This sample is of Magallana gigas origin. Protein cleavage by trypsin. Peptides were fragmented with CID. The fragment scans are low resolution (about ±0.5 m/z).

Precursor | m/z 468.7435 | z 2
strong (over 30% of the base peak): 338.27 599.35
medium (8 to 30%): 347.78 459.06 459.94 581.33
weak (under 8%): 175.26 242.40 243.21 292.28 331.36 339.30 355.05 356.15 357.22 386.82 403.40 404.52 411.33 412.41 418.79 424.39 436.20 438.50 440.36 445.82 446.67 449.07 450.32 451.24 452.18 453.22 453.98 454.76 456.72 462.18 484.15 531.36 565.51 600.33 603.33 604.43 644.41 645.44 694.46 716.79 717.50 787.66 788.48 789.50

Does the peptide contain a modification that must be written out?
Yes: acetylation on the N-terminus.

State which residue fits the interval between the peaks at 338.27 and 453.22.
The peaks are 114.95 apart, matching aspartate (D) with residue mass 115.03.

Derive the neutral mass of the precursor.
935.472 Da [(m/z − 1.00728) × 2].

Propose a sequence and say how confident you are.
[+42.0106]-AELKDYR, very strong, 99%

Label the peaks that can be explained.
338.27: y2+ | 453.22: y3+ | 581.33: y4+ | 694.46: y5+ | 347.78: y5++ | 356.15: b3+ | 599.35: b5+ | 459.94: prec-H2O++ | 600.33: b5+ M+1